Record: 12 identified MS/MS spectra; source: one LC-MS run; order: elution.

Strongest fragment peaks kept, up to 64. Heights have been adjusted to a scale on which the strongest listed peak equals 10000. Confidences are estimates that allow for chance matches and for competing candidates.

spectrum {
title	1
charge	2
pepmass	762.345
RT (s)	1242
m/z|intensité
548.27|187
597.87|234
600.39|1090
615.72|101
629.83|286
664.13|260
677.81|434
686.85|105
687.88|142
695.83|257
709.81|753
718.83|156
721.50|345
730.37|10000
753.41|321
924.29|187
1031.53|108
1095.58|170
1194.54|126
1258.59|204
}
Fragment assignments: 600.39: b3 | 1095.58: b7 | 1258.59: b8 | 629.83: b8++ | 709.81: b9++ | 753.41: prec-H2O++
Suggested sequence: (+229.16)-RVDGM(+15.99)QYYC(+57.02)S
Estimated confidence: strong
Monoisotopic mass: 1522.6747 Da; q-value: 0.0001; From protein: Putative E3 ubiquitin-protein ligase UBR7 (UBR7, Q8N806); Observed mass: 1522.675 Da; Order taken from the database: R1-D3, G4-Y7

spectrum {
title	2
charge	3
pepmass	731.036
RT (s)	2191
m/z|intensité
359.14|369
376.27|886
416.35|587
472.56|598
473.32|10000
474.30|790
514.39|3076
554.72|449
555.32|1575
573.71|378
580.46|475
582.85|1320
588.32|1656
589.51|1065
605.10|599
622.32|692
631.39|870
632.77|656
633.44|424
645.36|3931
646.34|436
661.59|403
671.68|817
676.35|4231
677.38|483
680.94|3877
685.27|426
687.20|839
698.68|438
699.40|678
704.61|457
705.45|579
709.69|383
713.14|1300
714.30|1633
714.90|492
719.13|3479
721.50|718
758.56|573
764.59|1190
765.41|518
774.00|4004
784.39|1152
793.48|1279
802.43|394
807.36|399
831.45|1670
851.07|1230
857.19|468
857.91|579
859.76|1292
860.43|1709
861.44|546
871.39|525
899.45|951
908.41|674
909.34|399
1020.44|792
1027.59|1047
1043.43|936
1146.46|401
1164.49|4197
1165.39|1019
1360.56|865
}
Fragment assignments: 376.27: y1 | 473.32: y2 | 588.32: y3 | 645.36: y4 | 831.45: y6 | 416.35: y6++ | 1027.59: y8 | 514.39: y8++ | 758.56: y13++ | 676.35: b4 | 860.43: b6 | 1020.44: b7 | 1164.49: b9 | 582.85: b9++ | 631.39: b10++ | 1360.56: b11 | 680.94: b11++ | 774.00: b13++ | 802.43: b14++ | 859.76: b15++ | 908.41: b16++ | 714.30: y5-H2O | 1146.46: b9-H2O | 573.71: b9-H2O++ | 622.32: b10-H2O++ | 721.50: b12-H2O++ | 793.48: b14-H2O++ | 851.07: b15-H2O++ | 899.45: b16-H2O++ | 474.30: y2 M+1 | 646.34: y4 M+1 | 677.38: b4 M+1 | 861.44: b6 M+1 | 1165.39: b9 M+1
Suggested sequence: (+229.16)-TESEPSC(+57.02)GSPVVSGDPK(+229.16)
Estimated confidence: very strong
Monoisotopic mass: 2190.0880 Da; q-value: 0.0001; From protein: Forkhead box protein N3 (FOXN3, O00409); Observed mass: 2190.086 Da; Order taken from the database: T1-E4, P5-S6, G8-S9, V12-S13

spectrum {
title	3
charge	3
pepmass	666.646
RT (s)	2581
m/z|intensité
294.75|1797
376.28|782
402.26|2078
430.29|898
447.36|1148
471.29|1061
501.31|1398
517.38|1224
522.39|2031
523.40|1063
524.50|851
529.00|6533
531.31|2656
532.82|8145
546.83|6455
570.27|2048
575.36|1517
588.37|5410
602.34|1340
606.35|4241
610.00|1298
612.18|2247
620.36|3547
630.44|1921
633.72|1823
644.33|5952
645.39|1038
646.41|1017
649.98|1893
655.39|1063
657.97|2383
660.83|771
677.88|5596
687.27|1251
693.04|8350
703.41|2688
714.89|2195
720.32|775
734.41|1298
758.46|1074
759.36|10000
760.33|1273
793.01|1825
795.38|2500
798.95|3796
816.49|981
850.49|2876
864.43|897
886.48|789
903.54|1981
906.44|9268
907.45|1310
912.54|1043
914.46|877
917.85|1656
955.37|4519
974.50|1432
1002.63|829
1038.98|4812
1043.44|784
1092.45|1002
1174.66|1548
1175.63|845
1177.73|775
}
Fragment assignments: 402.26: y3 | 531.31: y4 | 644.33: y5 | 759.36: y6 | 906.44: y7 | 1043.44: y8 | 522.39: y8++ | 602.34: y9++ | 714.89: y11++ | 793.01: y12++ | 529.00: y12+++ | 850.49: y13++ | 914.46: y14++ | 570.27: b5 | 795.38: b7 | 955.37: b8 | 1092.45: b9 | 546.83: b9++ | 620.36: b10++ | 677.88: b11++ | 734.41: b12++ | 798.95: b13++ | 912.54: b15++ | 903.54: b15-H2O++ | 660.83: prec-H2O+++ | 645.39: y5 M+1 | 760.33: y6 M+1 | 907.45: y7 M+1
Suggested sequence: (+42.01)-GAQDRPQC(+57.02)HFDIEINR
Estimated confidence: very strong
Monoisotopic mass: 1996.9174 Da; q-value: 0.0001; From protein: NK-tumor recognition protein (NKTR, P30414); Observed mass: 1996.916 Da; Order taken from the database: G1-A2, P6-Q7, I14-N15

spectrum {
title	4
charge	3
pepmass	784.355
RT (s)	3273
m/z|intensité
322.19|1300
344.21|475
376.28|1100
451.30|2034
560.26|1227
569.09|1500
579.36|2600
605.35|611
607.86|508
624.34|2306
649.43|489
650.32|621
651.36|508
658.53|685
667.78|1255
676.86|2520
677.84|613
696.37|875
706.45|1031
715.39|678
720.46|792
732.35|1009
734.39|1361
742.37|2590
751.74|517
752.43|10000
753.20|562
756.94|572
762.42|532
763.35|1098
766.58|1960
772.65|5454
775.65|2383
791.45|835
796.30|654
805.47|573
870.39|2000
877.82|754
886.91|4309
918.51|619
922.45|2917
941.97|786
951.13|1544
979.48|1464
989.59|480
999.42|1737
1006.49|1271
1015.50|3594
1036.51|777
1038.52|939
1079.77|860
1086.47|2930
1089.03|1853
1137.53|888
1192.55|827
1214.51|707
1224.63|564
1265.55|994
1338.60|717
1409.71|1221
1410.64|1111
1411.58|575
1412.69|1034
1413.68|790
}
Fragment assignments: 322.19: y2 | 451.30: y3 | 579.36: y4 | 742.37: y5 | 870.39: y6 | 999.42: y7 | 1086.47: y8 | 1214.51: y9 | 607.86: y9++ | 658.53: y10++ | 715.39: y12++ | 605.35: b3 | 734.39: b4 | 791.45: b5 | 922.45: b6 | 979.48: b7 | 1036.51: b8 | 1137.53: b9 | 1265.55: b10 | 676.86: b11++ | 805.47: b13++ | 886.91: b14++ | 951.13: b15++ | 1015.50: b16++ | 1089.03: b17++ | 649.43: y10-H2O++ | 560.26: b9-H2O++ | 624.34: b10-H2O++ | 667.78: b11-H2O++ | 732.35: b12-H2O++ | 796.30: b13-H2O++ | 877.82: b14-H2O++ | 941.97: b15-H2O++ | 1006.49: b16-H2O++ | 706.45: y12-H2O++ or a4
Suggested sequence: (+229.16)-EM(+15.99)VEGMGGTQSEQYQEFR
Estimated confidence: very strong
Monoisotopic mass: 2350.0409 Da; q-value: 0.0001; From protein: Phosphatidylinositol 3-kinase catalytic subunit type 3 (PIK3C3, Q8NEB9); Observed mass: 2350.043 Da; Order taken from the database: E1-V3

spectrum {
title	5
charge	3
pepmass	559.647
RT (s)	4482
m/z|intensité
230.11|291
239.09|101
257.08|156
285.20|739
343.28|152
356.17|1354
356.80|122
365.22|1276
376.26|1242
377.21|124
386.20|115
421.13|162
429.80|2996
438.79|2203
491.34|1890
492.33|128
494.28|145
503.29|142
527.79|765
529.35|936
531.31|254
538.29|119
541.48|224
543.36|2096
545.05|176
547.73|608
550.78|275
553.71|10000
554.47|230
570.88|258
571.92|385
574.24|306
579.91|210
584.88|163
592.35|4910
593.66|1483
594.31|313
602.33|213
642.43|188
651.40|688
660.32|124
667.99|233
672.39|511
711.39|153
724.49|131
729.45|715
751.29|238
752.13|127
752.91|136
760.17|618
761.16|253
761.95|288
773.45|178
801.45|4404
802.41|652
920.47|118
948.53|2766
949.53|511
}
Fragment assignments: 376.26: y1 | 491.34: y2 | 592.35: y3 | 729.45: y4 | 365.22: y4++ | 438.79: y5++ | 667.99: y9++ | 672.39: b4 | 801.45: b5 | 948.53: b6 | 543.36: b7++ | 593.66: b8++ | 651.40: b9++ | 574.24: y3-H2O | 429.80: y5-H2O++ | 550.78: y7-H2O++ | 531.31: a3 | 553.71: prec-H2O+++ | 377.21: y1 M+1 | 492.33: y2 M+1 | 802.41: b5 M+1 | 949.53: b6 M+1
Suggested sequence: (+229.16)-ISELEFHTDK(+229.16)
Estimated confidence: very strong
Monoisotopic mass: 1675.9187 Da; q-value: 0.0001; From protein: PH-interacting protein (PHIP, Q8WWQ0); Observed mass: 1675.919 Da; Order taken from the database: S2-L4

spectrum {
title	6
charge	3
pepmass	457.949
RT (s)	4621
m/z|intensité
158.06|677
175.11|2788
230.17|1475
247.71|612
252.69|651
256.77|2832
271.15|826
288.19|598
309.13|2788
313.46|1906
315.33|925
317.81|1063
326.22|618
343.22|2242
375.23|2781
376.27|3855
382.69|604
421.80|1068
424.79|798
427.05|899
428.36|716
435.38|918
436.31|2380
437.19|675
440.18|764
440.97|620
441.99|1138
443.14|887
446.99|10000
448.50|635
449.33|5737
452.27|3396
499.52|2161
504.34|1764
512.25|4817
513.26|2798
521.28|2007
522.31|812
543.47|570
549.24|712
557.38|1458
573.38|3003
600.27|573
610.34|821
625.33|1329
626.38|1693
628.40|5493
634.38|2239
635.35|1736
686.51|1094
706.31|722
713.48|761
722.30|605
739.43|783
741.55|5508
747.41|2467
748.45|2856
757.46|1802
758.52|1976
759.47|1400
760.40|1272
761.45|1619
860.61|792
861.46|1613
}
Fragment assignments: 175.11: y1 | 288.19: y2 | 375.23: y3 | 512.25: y4 | 256.77: y4++ | 625.33: y5 | 313.46: y5++ | 521.28: b2 | 634.38: b3 | 747.41: b4 | 860.61: b5 | 499.52: b6++ | 158.06: y1-NH3 | 271.15: y2-NH3 | 247.71: y4-H2O++ | 421.80: b5-H2O++ | 452.27: prec-H2O+++ | 522.31: b2 M+1
Suggested sequence: (+229.16)-QYLLLHSLR
Estimated confidence: very strong
Monoisotopic mass: 1370.8237 Da; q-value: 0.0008; From protein: Cullin-associated NEDD8-dissociated protein 2 (CAND2, O75155); Observed mass: 1370.825 Da; Order taken from the database: Q1-Y2

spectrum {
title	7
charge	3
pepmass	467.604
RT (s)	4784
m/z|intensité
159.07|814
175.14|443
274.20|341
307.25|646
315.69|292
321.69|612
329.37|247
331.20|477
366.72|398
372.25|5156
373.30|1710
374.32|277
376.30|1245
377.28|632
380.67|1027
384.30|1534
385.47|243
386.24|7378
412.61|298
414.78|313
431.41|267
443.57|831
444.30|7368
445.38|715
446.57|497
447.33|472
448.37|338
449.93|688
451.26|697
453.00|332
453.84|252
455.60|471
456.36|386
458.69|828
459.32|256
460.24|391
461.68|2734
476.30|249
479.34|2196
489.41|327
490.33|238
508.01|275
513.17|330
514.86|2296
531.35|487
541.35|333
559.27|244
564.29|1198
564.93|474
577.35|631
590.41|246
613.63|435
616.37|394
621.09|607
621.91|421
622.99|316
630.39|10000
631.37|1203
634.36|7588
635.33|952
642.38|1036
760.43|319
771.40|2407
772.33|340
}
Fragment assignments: 175.14: y1 | 274.20: y2 | 373.30: y3 | 444.30: y4 | 630.39: y5 | 315.69: y5++ | 384.30: y6++ | 329.37: b1 | 476.30: b2 | 577.35: b3 | 634.36: b4 | 771.40: b5 | 386.24: b5++ | 479.34: b6++ | 514.86: b7++ | 564.29: b8++ | 616.37: b4-H2O | 461.68: prec-H2O+++ | 159.07: Imm-W | 374.32: y3 M+1 | 445.38: y4 M+1 | 631.37: y5 M+1 | 635.33: b4 M+1 | 772.33: b5 M+1
Suggested sequence: (+229.16)-VFTGHWAVVR
Estimated confidence: very strong
Monoisotopic mass: 1399.7927 Da; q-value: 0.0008; From protein: Endonuclease/exonuclease/phosphatase family domain-containing protein 1 (EEPD1, Q7L9B9); Observed mass: 1399.790 Da; Order taken from the database: none

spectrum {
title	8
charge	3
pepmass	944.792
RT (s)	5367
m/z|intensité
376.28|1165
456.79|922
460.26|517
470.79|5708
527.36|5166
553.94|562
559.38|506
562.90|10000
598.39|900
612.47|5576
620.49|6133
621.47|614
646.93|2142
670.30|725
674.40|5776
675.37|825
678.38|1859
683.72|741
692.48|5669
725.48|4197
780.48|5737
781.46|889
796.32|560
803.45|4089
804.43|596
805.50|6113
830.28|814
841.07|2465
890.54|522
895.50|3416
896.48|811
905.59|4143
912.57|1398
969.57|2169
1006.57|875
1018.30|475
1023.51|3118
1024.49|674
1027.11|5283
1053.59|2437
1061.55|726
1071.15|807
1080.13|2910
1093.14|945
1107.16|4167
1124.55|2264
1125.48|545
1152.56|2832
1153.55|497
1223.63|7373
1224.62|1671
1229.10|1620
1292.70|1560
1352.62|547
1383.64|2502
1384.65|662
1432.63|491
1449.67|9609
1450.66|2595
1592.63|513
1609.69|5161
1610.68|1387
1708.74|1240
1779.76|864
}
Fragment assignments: 376.28: y1 | 620.49: y3 | 780.48: y4 | 895.50: y5 | 1023.51: y6 | 1152.56: y7 | 1352.62: y9 | 1449.67: y10 | 725.48: y10++ | 1609.69: y11 | 1708.74: y12 | 1779.76: y13 | 890.54: y13++ | 1080.13: y16++ | 460.26: b2 | 559.38: b3 | 674.40: b4 | 803.45: b5 | 470.79: b6++ | 1053.59: b7 | 527.36: b7++ | 1124.55: b8 | 562.90: b8++ | 1383.64: b10 | 692.48: b10++ | 841.07: b13++ | 905.59: b14++ | 969.57: b15++ | 1027.11: b16++ | 1107.16: b17++ | 1229.10: b19++ | 1432.63: y10-NH3 | 1592.63: y11-NH3 | 1071.15: y16-H2O++ | 912.57: a6 | 612.47: b9++ or y8++ | 805.50: y11++ or b12++ | 1006.57: y15-H2O++ or y6-NH3 | 1223.63: y8 or b9 | 621.47: y3 M+1 | 675.37: b4 M+1 | 781.46: y4 M+1 | 804.43: b5 M+1 | 896.48: y5 M+1 | 1024.49: y6 M+1 | 1125.48: b8 M+1 | 1153.55: y7 M+1 | 1384.65: b10 M+1 | 1450.66: y10 M+1 | 1610.68: y11 M+1
Suggested sequence: (+229.16)-TEVDEHLAVC(+57.02)PEAEQDC(+57.02)PFK(+229.16)
Estimated confidence: very strong
Monoisotopic mass: 2831.3512 Da; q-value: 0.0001; From protein: TNF receptor-associated factor 5 (TRAF5, O00463); Observed mass: 2831.354 Da; Order taken from the database: T1-E2, E12-A13, P18-F19

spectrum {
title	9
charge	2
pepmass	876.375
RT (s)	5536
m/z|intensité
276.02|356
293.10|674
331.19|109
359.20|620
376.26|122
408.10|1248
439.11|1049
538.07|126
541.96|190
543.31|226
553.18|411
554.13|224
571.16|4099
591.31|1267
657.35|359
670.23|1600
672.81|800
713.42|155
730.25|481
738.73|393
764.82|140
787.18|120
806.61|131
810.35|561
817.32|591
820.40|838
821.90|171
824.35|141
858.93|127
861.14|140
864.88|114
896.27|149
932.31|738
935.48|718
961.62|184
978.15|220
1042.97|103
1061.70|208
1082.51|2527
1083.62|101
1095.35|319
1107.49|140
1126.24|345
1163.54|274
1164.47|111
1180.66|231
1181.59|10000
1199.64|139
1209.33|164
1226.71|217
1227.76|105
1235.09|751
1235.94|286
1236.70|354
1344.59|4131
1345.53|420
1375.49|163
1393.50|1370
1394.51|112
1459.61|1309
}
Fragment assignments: 293.10: y2 | 408.10: y3 | 571.16: y4 | 670.23: y5 | 817.32: y6 | 932.31: y7 | 1095.35: y8 | 1393.50: y11 | 359.20: b1 | 543.31: b3 | 657.35: b4 | 820.40: b5 | 935.48: b6 | 1082.51: b7 | 1181.59: b8 | 1344.59: b9 | 1459.61: b10 | 276.02: y2-NH3 | 553.18: y4-H2O | 1163.54: b8-H2O | 331.19: a1 | 1083.62: b7 M+1 | 1345.53: b9 M+1 | 1394.51: y11 M+1
Suggested sequence: (+229.16)-EPSNYDFVYDC(+57.02)N
Estimated confidence: very strong
Monoisotopic mass: 1750.7348 Da; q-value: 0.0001; From protein: Engulfment and cell motility protein 1 (ELMO1, Q92556); Observed mass: 1750.735 Da; Order taken from the database: P2-S3, C11-N12

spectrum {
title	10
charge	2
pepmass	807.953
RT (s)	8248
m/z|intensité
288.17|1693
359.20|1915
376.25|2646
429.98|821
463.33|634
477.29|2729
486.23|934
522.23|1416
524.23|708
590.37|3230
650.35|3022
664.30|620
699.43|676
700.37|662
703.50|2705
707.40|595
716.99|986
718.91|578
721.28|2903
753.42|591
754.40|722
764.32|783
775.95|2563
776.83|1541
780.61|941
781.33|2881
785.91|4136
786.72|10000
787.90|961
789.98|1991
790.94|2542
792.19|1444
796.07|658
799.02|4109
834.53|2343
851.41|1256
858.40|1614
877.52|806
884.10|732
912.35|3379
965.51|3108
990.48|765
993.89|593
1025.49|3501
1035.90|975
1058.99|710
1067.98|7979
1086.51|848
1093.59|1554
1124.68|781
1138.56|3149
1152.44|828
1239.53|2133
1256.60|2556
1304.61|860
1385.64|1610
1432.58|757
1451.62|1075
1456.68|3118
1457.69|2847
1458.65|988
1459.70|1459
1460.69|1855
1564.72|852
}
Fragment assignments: 376.25: y1 | 477.29: y2 | 590.37: y3 | 703.50: y4 | 834.53: y5 | 965.51: y6 | 1093.59: y7 | 1256.60: y8 | 359.20: b1 | 522.23: b2 | 650.35: b3 | 781.33: b4 | 912.35: b5 | 1025.49: b6 | 1138.56: b7 | 1239.53: b8 | 764.32: b4-NH3 | 753.42: a4 | 799.02: prec-H2O++
Suggested sequence: (+229.16)-EYQMMLLTK(+229.16)
Estimated confidence: very strong
Monoisotopic mass: 1613.8927 Da; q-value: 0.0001; From protein: Arginine/serine-rich protein PNISR (PNISR, Q8TF01); Observed mass: 1613.891 Da; Order taken from the database: none

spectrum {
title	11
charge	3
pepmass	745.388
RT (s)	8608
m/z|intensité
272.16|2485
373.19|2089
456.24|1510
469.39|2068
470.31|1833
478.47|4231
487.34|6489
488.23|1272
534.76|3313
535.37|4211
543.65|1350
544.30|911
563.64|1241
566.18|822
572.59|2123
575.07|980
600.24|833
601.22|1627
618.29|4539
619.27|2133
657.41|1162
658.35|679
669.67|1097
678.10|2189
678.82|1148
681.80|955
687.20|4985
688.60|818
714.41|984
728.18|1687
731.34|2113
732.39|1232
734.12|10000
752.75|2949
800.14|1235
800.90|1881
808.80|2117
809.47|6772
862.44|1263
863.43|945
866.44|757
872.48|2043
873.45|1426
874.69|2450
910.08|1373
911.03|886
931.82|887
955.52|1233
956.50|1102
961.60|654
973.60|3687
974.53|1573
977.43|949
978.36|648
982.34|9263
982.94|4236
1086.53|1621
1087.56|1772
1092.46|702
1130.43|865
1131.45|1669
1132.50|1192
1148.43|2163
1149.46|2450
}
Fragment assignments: 272.16: y2 | 373.19: y3 | 487.34: y4 | 618.29: y5 | 731.34: y6 | 862.44: y7 | 977.43: y8 | 1148.43: y10 | 575.07: y10++ | 681.80: y12++ | 456.24: b2 | 657.41: b4 | 872.48: b6 | 973.60: b7 | 1086.53: b8 | 572.59: b9++ | 687.20: b11++ | 874.69: b14++ | 982.34: b16++ | 600.24: y5-H2O | 601.22: y5-NH3 | 1131.45: y10-NH3 | 955.52: b7-H2O | 678.10: b11-H2O++ | 800.14: b13-H2O++ | 488.23: y4 M+1 | 619.27: y5 M+1 | 732.39: y6 M+1 | 873.45: b6 M+1 | 974.53: b7 M+1 | 978.36: y8 M+1 | 1132.50: y10-NH3 M+1
Suggested sequence: (+229.16)-LLSNSQTLGNDMLMNTPR
Estimated confidence: very strong
Monoisotopic mass: 2233.1398 Da; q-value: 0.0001; From protein: TIMELESS-interacting protein (TIPIN, Q9BVW5); Observed mass: 2233.142 Da; Order taken from the database: L1-L2, S3-N4, S5-Q6, P17-R18

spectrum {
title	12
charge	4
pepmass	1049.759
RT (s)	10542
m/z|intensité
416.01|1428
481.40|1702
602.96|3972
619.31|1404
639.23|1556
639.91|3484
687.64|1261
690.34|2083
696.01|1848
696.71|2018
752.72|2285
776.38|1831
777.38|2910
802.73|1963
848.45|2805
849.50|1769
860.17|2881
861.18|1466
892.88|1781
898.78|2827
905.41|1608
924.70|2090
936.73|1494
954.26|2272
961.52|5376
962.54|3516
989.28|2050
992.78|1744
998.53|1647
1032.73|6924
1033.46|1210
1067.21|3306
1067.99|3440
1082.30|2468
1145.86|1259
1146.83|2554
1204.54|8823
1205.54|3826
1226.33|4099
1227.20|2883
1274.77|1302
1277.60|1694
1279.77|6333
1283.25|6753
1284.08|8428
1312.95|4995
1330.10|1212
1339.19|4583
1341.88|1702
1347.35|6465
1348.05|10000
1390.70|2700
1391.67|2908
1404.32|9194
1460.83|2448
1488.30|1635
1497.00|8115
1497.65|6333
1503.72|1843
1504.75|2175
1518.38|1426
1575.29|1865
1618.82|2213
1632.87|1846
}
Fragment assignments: 776.38: y7 | 905.41: y8 | 1204.54: y11 | 602.96: y11++ | 860.17: y16++ | 924.70: y17++ | 989.28: y18++ | 1032.73: y19++ | 1082.30: y20++ | 1145.86: y21++ | 1226.33: y22++ | 1283.25: y23++ | 1347.35: y24++ | 619.31: b3 | 690.34: b4 | 777.38: b5 | 848.45: b6 | 961.52: b7 | 481.40: b7++ | 1277.60: b10 | 1503.72: b12 | 1067.21: b17++ | 1497.00: b25++ | 696.01: y13++ or b11++ | 1390.70: y13 or b11 | 849.50: b6 M+1 | 962.54: b7 M+1 | 1205.54: y11 M+1
Suggested sequence: (+229.16)-ELFASALSNDLLQNC(+57.02)QVSEEDGRGEPAMESSQIVSR
Estimated confidence: very strong
Monoisotopic mass: 4195.0001 Da; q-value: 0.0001; From protein: Pericentriolar material 1 protein (PCM1, Q15154); Observed mass: 4195.007 Da; Order taken from the database: E1-F3, S8-D10, D21-E25, P26-M28, S30-R36

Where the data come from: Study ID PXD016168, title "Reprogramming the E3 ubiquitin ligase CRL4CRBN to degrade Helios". Sample source (organism): Homo sapiens. The sample: run type: fraction series; strain: Jurkat; material: cells; health: T-cell acute lymphoblastic leukemia cell line; time: 4 hours; tmt channels: vehicle (DMSO) x3, ALV1 1 µM, ALV2 1 µM; fraction: 6. Cleaved with trypsin. Instrument and fragmentation method: Orbitrap Fusion Lumos, CID. Fragment tolerance: 0.5 m/z.